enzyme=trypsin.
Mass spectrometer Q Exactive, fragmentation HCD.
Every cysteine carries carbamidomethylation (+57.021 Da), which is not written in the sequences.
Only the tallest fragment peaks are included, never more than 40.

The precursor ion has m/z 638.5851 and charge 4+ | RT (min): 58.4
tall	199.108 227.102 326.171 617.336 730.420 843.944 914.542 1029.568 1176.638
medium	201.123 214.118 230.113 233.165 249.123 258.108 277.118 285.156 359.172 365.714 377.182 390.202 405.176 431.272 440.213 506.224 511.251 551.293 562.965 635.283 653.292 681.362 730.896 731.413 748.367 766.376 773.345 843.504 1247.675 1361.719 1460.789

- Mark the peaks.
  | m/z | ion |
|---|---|
| 431.272 | y3 |
| 617.336 | y5 |
| 730.420 | y6 |
| 365.714 | y6(2+) |
| 843.504 | y7 |
| 914.542 | y8 |
| 1029.568 | y9 |
| 1176.638 | y10 |
| 1247.675 | y11 |
| 1361.719 | y12 |
| 681.362 | y12(2+) |
| 1460.789 | y13 |
| 730.896 | y13(2+) |
| 843.944 | y15(2+) |
| 562.965 | y15(3+) |
| 249.123 | b2 |
| 377.182 | b3 |
| 506.224 | b4 |
| 653.292 | b5 |
| 766.376 | b6 |
| 359.172 | b3-18 |
| 635.283 | b5-18 |
| 748.367 | b6-18 |
| 199.108 | internal PE-28 |
| 214.118 | internal VN |
| 227.102 | internal PE |
| 230.113 | internal TQ |
| 258.108 | internal QE |
| 277.118 | internal EF |
| 285.156 | internal VNA |
| 326.171 | internal VPE |
| 390.202 | internal EFI |
| 405.176 | internal QEF |
| 440.213 | internal PEVN |
| 511.251 | internal PEVNA |

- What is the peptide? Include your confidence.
  FTQEFIVPEVNAFDALLGEQKR (prob. 99%)

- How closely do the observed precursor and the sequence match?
  With a calculated m/z of 638.5852, the error comes to -0.2 ppm.

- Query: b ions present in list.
  b2, b3, b4, b5 and b6.

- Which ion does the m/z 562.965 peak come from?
  The ion at m/z 562.965 is y15(3+), corresponding to the last 15 residues (PEVNAFDALLGEQKR), charge 3+.